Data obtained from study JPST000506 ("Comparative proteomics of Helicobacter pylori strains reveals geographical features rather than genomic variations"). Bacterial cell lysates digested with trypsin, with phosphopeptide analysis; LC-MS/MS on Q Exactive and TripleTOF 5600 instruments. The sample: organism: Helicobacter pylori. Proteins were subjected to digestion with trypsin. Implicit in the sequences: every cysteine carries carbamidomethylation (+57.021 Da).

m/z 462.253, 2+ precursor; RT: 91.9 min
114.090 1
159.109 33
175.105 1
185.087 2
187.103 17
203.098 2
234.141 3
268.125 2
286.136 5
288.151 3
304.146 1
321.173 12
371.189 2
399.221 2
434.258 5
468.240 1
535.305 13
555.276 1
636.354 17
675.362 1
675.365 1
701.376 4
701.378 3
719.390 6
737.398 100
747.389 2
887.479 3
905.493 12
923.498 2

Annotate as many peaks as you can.
y2 234.141
y3 321.173
y4 434.258
y5 535.305
y6 636.354
y7 737.398
b2 187.103
b3 288.151
y3-NH3 304.146
y7-H2O 719.390
b4-H2O 371.189
a2 159.109
precursor 923.498

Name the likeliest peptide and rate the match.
{"SVTTTISSK": "confident, 99%"}

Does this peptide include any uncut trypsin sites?
Missed sites: 0.